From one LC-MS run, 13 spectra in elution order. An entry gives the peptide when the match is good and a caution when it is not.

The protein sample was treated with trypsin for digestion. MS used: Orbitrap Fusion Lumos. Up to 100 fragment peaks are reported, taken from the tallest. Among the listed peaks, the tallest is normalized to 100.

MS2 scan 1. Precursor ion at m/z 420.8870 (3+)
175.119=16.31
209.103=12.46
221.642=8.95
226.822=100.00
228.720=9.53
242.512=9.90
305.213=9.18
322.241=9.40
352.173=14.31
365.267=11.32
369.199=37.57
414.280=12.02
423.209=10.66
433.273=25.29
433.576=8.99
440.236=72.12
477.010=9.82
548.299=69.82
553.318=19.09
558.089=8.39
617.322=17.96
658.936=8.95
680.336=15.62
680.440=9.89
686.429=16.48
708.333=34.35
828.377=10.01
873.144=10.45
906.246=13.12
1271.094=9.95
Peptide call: [TMTpro]-QDC[Carbamidomethyl]IAHGR
Estimated confidence: 95%
Alternative assignments: none
Mods: a TMTpro tag on the N-terminus and carbamidomethylation on C3
Chemical formula: C45[13C]7H86N16[15N]2O16S
Precursor mass error: +2.1 ppm
Order not fixed by the main ion series: H6-G7
Peaks accounted for: 440.236 (y4); 548.299 (b2); 369.199 (y3); 708.333 (b3); 433.273 (b1); 553.318 (y5); 175.119 (y1); 680.336 (a3); 352.173 (y3-17); 209.103 (internal-AH); 423.209 (y4-17); 828.377 (y7); 305.213 (whole tag)

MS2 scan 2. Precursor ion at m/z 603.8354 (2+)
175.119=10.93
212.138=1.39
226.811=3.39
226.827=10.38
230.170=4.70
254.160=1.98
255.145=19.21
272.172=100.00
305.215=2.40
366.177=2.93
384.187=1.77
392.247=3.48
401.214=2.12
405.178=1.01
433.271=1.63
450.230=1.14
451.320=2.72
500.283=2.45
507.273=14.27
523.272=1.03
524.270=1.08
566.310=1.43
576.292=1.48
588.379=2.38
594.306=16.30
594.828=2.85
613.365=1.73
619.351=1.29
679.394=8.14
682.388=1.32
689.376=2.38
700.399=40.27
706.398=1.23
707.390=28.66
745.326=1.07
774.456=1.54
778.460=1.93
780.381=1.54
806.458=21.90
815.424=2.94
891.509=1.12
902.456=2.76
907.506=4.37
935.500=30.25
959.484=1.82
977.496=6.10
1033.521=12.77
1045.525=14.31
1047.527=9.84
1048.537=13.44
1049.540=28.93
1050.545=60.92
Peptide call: [TMTpro]-TITGEEPR
Estimated confidence: 30%
Alternative assignments: none
Peaks accounted for: 272.172 (y2); 935.500 (b6); 806.458 (b5); 255.145 (y2-17); 175.119 (y1); 907.506 (a6); 594.828 (precursor-18^2); 305.215 (whole tag); 401.214 (y3); 254.160 (y2-18); 778.460 (a5); 384.187 (y3-17)

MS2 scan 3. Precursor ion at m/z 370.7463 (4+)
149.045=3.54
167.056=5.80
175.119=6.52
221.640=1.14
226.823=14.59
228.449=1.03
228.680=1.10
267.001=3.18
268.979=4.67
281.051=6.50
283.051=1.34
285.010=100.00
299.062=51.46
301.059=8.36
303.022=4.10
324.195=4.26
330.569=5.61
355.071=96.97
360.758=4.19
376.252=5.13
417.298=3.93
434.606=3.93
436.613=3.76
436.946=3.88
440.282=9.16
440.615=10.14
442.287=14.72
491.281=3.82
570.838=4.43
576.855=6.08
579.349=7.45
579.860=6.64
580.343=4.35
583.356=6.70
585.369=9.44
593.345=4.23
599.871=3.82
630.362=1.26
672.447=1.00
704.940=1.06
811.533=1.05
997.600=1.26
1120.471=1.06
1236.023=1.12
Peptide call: [TMTpro]-ADRILK[TMTpro]R
Estimated confidence: 85%
Alternative assignments: none
Mods: a TMTpro tag on the N-terminus and a TMTpro tag on K6
Chemical formula: C53[13C]14H120N16[15N]4O16
Precursor mass error: +1.3 ppm
Order not fixed by the main ion series: L5-K6
Peaks accounted for: 175.119 (y1); 330.569 (y5^3); 376.252 (b1); 324.195 (b3^2); 360.758 (y3^2); 417.298 (y4^2); 491.281 (b2); 630.362 (b3-17)

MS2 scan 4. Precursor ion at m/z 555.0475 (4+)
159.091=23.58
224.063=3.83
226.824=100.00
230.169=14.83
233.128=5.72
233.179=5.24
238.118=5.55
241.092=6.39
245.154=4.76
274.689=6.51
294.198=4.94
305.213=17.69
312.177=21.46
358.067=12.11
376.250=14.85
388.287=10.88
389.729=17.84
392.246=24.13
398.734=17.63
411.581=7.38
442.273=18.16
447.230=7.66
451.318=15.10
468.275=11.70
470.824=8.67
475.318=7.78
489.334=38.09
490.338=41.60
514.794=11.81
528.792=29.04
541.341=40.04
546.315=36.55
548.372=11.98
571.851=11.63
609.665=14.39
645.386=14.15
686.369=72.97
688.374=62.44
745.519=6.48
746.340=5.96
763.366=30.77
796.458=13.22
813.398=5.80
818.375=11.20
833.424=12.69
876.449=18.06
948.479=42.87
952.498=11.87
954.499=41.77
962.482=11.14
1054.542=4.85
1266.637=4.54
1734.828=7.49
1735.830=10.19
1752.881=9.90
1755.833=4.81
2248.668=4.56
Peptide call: [TMTpro]-HVPGTPYWVITNTNTGR
Estimated confidence: 90%
Alternative assignments: none
Mods: a TMTpro tag on the N-terminus
Chemical formula: C94[13C]7H154N26[15N]2O28
Precursor mass error: -2.4 ppm
Order not fixed by the main ion series: P3-T5, P6-Y7, W8-V9, T11-T13, N14-R17
Peaks accounted for: 541.341 (b2); 763.366 (y7); 528.792 (b7^2); 159.091 (Imm-W); 442.273 (b1); 876.449 (y8); 389.729 (b5-18^2); 305.213 (whole tag); 398.734 (b5^2); 796.458 (b5); 447.230 (y4); 746.340 (y7-17)

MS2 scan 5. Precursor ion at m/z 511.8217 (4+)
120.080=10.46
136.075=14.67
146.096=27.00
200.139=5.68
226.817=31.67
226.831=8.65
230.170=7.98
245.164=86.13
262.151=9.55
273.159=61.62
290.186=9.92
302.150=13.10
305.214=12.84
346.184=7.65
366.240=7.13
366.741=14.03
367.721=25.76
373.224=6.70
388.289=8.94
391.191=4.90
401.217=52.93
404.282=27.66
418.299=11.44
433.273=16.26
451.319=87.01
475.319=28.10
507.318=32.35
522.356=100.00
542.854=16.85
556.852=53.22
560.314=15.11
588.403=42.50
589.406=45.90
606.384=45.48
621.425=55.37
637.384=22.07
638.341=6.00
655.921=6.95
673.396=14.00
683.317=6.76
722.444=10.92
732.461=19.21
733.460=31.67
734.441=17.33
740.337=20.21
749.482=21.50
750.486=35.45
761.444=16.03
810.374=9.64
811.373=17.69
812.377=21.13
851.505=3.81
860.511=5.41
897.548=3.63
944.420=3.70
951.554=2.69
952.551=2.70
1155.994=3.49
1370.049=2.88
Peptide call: [TMTpro]-K[TMTpro]EFVVVPGEK[TMTpro]
Estimated confidence: 80%
Alternative assignments: none
Peaks accounted for: 451.319 (y1); 556.852 (b4^2); 606.384 (b5^2); 507.318 (b3^2); 367.721 (y4^2); 637.384 (y3); 734.441 (y4); 305.214 (whole tag); 120.080 (Imm-F); 655.921 (b6^2)
Looks chimeric with: [TMTpro]-IAGGSAVITLGGGR (3+, m/z 511.64): 346.184 (y4); 560.314 (y6); 673.396 (y7); 761.444 (b6); 860.511 (b7)

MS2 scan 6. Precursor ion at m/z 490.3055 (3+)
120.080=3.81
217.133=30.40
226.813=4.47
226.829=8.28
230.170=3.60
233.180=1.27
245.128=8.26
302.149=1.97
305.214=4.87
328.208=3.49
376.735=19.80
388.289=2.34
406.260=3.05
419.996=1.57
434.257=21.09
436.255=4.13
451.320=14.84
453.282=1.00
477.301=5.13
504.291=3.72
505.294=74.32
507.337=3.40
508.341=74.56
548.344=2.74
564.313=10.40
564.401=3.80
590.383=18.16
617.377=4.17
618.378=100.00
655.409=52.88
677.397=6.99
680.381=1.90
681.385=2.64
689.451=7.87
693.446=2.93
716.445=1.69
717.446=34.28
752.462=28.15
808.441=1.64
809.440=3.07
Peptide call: [TMTpro]-EALVPFGK[TMTpro]
Estimated confidence: 99%
Alternative assignments: none
Mods: a TMTpro tag on the N-terminus and a TMTpro tag on K8
Chemical formula: C57[13C]14H115N11[15N]4O17
Precursor mass error: +0.0 ppm
Order not fixed by the main ion series: none
Peaks accounted for: 618.378 (b3); 508.341 (y2); 505.294 (b2); 655.409 (y3); 717.446 (b4); 217.133 (internal-PF-28); 752.462 (y4); 434.257 (b1); 376.735 (y4^2); 590.383 (a3); 451.320 (y1); 245.128 (internal-PF); 689.451 (a4); 477.301 (a2); 305.214 (whole tag); 120.080 (Imm-F); 328.208 (y3^2); 406.260 (a1); 302.149 (internal-PFG)

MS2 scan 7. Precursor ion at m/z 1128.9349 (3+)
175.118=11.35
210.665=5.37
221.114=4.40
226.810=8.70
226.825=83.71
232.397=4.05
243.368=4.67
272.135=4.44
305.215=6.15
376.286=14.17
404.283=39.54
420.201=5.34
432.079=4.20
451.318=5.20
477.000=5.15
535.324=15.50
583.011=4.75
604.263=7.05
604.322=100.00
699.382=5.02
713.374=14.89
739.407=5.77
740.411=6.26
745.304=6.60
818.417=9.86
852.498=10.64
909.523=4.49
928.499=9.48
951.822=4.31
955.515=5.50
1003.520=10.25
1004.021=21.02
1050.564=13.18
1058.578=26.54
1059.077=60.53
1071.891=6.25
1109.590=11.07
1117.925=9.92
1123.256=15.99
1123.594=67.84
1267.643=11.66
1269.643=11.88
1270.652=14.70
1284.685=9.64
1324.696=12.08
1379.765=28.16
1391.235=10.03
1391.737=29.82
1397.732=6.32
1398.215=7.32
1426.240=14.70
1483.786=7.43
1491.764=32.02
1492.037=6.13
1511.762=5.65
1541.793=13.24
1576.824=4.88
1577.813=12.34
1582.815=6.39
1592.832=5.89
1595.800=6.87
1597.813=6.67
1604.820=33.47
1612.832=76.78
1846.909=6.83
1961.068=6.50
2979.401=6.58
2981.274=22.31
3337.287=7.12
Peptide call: [TMTpro]-VMGFIGGTSDRPAPISDK[TMTpro]EVDAIMNR
Estimated confidence: 90%
Alternative assignments: none
Mods: a TMTpro tag on the N-terminus and a TMTpro tag on K18
Chemical formula: C134[13C]14H244N36[15N]4O45S2
Precursor mass error: +0.1 ppm
Order not fixed by the main ion series: G3-F4, G7-D10, P12-D17, K18-E19, V20-D21, A22-I23, M24-N25
Peaks accounted for: 604.322 (y5); 1059.077 (y16^2+i); 404.283 (b1); 1391.737 (b21^2+i); 1379.765 (y9); 1058.578 (y16^2); 1004.021 (b17^2+i); 1123.256 (precursor-17^3); 535.324 (b2); 713.374 (b11^2); 1270.652 (b10+i); 376.286 (a1); 1269.643 (b10); 175.118 (y1); 852.498 (b5); 1003.520 (b17^2); 1391.235 (b21^2); 818.417 (y7); 305.215 (whole tag); 739.407 (b4); 420.201 (y3); 1576.824 (b13-17); 909.523 (b6); 272.135 (y2-17)

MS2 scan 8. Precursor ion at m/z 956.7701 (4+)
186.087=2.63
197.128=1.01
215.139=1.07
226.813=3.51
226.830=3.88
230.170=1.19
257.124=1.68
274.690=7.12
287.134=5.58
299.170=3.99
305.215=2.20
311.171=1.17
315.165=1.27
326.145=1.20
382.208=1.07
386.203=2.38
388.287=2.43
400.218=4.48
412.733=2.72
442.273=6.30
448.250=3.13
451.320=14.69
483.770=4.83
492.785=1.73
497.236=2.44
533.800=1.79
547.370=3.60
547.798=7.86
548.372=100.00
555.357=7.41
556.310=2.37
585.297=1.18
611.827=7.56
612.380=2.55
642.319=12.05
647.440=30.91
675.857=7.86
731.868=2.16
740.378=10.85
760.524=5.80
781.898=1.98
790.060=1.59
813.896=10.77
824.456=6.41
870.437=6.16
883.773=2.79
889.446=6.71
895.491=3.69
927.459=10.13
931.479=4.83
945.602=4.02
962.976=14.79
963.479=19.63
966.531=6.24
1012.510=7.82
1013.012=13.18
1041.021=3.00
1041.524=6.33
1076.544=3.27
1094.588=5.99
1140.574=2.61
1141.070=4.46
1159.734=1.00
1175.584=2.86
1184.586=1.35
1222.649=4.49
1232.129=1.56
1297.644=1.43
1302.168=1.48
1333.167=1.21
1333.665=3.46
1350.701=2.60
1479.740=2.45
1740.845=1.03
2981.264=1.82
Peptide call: [TMTpro]-HIGPDAAQQQEM[Oxidation]LNAVGAQSLNALTGQIVPK[TMTpro]
Estimated confidence: 99%
Alternative assignments: none
Mods: a TMTpro tag on the N-terminus, oxidation on M12 and a TMTpro tag on K31
Chemical formula: C153[13C]14H277N43[15N]4O52S
Precursor mass error: -0.9 ppm
Order not fixed by the main ion series: P4-D5, S20-N22, L24-T25, G26-Q27
Peaks accounted for: 548.372 (y2); 647.440 (y3); 963.479 (b15^2+i); 962.976 (b15^2); 451.320 (y1); 1013.012 (b16^2+i); 740.378 (b11^2); 813.896 (b12^2); 927.459 (b14^2); 675.857 (b10^2); 547.798 (b8^2); 1012.510 (b16^2); 611.827 (b9^2); 555.357 (b2); 274.690 (y2^2); 824.456 (b5); 1041.524 (b17^2+i); 442.273 (b1); 966.531 (b7); 870.437 (b13^2); 1094.588 (b8); 760.524 (y4); 287.134 (internal-AQS); 483.770 (b7^2); 1222.649 (b9); 400.218 (internal-AQSL); 1141.070 (b19^2+i); 945.602 (y6); 299.170 (internal-LNA); 895.491 (b6); 1333.665 (b23^2+i); 1076.544 (b18^2); 448.250 (b6^2); 1041.021 (b17^2); 412.733 (b5^2); 186.087 (internal-NA); 1140.574 (b19^2); 1350.701 (b10); 612.380 (b3); 1479.740 (b11); 386.203 (internal-SLNA); 305.215 (whole tag); 731.868 (b11-17^2); 257.124 (internal-QQ); 1297.644 (b22^2); 315.165 (internal-SLN); 1333.167 (b23^2); 215.139 (internal-LT); 197.128 (internal-VP); 1159.734 (y8)

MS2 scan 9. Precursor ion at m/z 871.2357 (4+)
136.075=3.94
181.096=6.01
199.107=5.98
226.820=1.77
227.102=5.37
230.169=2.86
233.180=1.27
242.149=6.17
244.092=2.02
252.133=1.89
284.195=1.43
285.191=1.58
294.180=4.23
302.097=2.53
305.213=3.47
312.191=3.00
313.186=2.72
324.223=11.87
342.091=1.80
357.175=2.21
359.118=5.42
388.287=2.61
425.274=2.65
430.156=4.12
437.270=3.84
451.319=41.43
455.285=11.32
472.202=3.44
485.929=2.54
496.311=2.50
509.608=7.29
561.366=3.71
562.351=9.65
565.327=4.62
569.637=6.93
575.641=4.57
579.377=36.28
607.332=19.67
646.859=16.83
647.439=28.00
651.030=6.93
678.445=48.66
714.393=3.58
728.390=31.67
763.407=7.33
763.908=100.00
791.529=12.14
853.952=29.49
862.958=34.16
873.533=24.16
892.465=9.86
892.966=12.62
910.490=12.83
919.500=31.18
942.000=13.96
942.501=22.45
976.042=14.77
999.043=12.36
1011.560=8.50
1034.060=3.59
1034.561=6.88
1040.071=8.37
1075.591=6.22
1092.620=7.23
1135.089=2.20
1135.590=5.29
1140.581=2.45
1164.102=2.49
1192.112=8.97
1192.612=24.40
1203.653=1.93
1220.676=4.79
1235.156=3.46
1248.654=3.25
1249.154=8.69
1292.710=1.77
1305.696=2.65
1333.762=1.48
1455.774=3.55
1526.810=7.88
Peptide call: [TMTpro]-SLNFATSDNRPLYVIASDGGLLPEPVK[TMTpro]
Estimated confidence: 90%
Alternative assignments: none
Mods: a TMTpro tag on the N-terminus and a TMTpro tag on K27
Chemical formula: C145[13C]14H255N35[15N]4O47
Precursor mass error: +0.7 ppm
Order not fixed by the main ion series: S1-D8, N9-Y13, I15-A16, S17-D18, P23-E24, P25-V26
Peaks accounted for: 451.319 (y1); 647.439 (y3); 1192.612 (b20^2+i); 873.533 (y5); 942.501 (b14^2+i); 942.000 (b14^2); 892.966 (b13^2+i); 324.223 (y3^2); 892.465 (b13^2); 1192.112 (b20^2); 1249.154 (b21^2+i); 1034.561 (b16^2+i); 1135.590 (b18^2+i); 1220.676 (y20-17^2); 136.075 (Imm-Y); 437.270 (y5^2); 1034.060 (b16^2); 305.213 (whole tag); 1248.654 (b21^2); 1140.581 (b8); 1135.089 (b18^2)

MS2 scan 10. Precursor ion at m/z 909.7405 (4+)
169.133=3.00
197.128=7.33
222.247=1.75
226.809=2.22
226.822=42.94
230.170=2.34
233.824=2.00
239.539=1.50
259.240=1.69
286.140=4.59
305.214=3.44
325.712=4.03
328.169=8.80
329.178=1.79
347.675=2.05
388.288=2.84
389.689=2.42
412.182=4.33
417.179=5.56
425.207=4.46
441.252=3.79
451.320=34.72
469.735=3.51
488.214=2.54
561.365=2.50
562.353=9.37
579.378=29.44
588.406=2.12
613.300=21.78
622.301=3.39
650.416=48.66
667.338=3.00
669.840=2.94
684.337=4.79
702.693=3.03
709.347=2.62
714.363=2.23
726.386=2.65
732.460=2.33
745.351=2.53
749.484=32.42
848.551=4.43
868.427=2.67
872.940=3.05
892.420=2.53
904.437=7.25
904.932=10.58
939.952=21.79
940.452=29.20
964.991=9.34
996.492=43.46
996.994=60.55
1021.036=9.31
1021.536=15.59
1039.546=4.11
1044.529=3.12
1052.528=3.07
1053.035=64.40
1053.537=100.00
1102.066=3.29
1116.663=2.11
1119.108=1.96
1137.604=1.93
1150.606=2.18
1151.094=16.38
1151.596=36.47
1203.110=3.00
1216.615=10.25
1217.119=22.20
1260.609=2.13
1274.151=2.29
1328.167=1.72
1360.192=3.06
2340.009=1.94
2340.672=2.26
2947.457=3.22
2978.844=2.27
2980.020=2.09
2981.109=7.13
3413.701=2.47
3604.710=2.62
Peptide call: [TMTpro]-EQM[Oxidation]SAAGFTLAGADHAIIPVMLGDAVVAQK[TMTpro]
Estimated confidence: 90%
Alternative assignments: none
Mods: a TMTpro tag on the N-terminus, oxidation on M3 and a TMTpro tag on K30
Chemical formula: C148[13C]14H265N37[15N]4O48S2
Precursor mass error: -0.5 ppm
Order not fixed by the main ion series: E1-M3, S4-H15, P19-V20, L22-A25
Peaks accounted for: 1053.537 (b18^2+i); 1053.035 (b18^2); 996.994 (b17^2+i); 650.416 (y3); 996.492 (b17^2); 1151.596 (b20^2+i); 451.320 (y1); 749.484 (y4); 579.378 (y2); 940.452 (b16^2+i); 1217.119 (b21^2+i); 939.952 (b16^2); 613.300 (internal-PVMLGD); 1151.094 (b20^2); 904.932 (b15^2+i); 1216.615 (b21^2); 562.353 (y2-17); 328.169 (internal-PVM); 904.437 (b15^2); 417.179 (internal-MLGD); 286.140 (internal-LGD); 848.551 (y5); 325.712 (y3^2); 441.252 (internal-IPVM); 305.214 (whole tag); 1044.529 (b18-17^2); 709.347 (b3); 561.365 (y2-18); 732.460 (y4-17)

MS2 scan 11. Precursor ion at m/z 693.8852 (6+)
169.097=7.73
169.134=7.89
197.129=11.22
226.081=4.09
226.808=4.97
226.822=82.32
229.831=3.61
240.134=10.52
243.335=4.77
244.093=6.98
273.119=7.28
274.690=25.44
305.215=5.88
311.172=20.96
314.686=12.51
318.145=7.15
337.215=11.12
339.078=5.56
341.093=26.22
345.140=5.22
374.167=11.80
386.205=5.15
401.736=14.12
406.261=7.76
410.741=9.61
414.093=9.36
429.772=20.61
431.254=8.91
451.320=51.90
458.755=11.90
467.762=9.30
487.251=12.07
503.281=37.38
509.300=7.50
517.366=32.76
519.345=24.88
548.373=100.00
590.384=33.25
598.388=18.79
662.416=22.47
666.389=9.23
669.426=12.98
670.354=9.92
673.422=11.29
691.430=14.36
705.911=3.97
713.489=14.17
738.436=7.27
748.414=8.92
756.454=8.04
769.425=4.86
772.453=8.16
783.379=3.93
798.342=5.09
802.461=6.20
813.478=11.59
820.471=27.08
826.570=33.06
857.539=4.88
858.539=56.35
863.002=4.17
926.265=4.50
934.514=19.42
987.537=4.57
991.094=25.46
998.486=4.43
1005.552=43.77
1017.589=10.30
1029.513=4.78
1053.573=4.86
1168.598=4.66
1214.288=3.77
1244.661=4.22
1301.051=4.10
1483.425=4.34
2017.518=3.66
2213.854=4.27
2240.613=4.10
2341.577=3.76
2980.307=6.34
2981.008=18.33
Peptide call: [TMTpro]-TIATENAPAAIGPYVQGVDLGNMIITSGQIPVNPK[TMTpro]
Estimated confidence: 90%
Alternative assignments: none
Mods: a TMTpro tag on the N-terminus and a TMTpro tag on K35
Chemical formula: C173[13C]14H307N43[15N]4O56S
Precursor mass error: -0.4 ppm
Order not fixed by the main ion series: P8-I30, P31-V32
Peaks accounted for: 548.373 (y2); 858.539 (y5); 451.320 (y1); 1005.552 (b7); 590.384 (b3); 820.471 (b5); 274.690 (y2^2); 519.345 (b2); 662.416 (y3); 311.172 (internal-PVN); 429.772 (y5^2); 934.514 (b6); 691.430 (b4); 374.167 (internal-TSGQ); 673.422 (b4-18); 197.129 (internal-PV); 240.134 (internal-APA); 169.134 (internal-PV-28); 406.261 (b1); 169.097 (internal-AP); 273.119 (internal-SGQ); 318.145 (internal-GPY); 244.093 (internal-EN); 802.461 (b5-18); 305.215 (whole tag); 345.140 (internal-TEN); 386.205 (internal-SGQI); 987.537 (b7-18); 226.081 (internal-EN-18)

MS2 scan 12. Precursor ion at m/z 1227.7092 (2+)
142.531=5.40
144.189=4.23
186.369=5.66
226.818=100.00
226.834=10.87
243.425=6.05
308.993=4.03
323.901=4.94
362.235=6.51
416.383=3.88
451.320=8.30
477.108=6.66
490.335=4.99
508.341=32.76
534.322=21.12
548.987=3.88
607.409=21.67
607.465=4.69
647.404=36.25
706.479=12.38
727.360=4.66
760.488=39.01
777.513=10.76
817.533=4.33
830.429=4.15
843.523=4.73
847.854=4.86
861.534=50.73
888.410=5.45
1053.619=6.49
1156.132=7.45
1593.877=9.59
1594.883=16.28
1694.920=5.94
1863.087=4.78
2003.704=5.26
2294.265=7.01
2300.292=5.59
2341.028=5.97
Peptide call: [TMTpro]-GATLLTPNLSEFEAVVGK[TMTpro]
Estimated confidence: 99%
Alternative assignments: none
Mods: a TMTpro tag on the N-terminus and a TMTpro tag on K18
Chemical formula: C99[13C]14H186N22[15N]4O33
Precursor mass error: +0.5 ppm
Order not fixed by the main ion series: A2-T3, P7-E11, F12-E13
Peaks accounted for: 861.534 (b6); 760.488 (b5); 647.404 (b4); 508.341 (y2); 607.409 (y3); 534.322 (b3); 1594.883 (y12+i); 706.479 (y4); 777.513 (y5); 1593.877 (y12); 451.320 (y1); 362.235 (b1); 1053.619 (y7); 1694.920 (y13); 843.523 (b6-18)

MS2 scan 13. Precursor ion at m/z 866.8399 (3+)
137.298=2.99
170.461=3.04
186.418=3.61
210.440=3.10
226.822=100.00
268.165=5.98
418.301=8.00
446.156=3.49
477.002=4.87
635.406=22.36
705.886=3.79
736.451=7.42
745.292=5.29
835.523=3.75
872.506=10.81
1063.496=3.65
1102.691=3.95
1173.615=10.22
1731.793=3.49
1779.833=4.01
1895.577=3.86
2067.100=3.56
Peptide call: [TMTpro]-LPVEEWDIPLPAVVTPSK[TMTpro]
Estimated confidence: 90%
Alternative assignments: none
Mods: a TMTpro tag on the N-terminus and a TMTpro tag on K18
Chemical formula: C110[13C]14H198N22[15N]4O33
Precursor mass error: +0.5 ppm
Order not fixed by the main ion series: P2-E5, W6-D7, I8-L10, P11-V13, P16-K18
Peaks accounted for: 635.406 (y3); 872.506 (b5); 1173.615 (b7); 418.301 (b1); 736.451 (y4); 268.165 (internal-PAV); 1102.691 (y8); 835.523 (y5)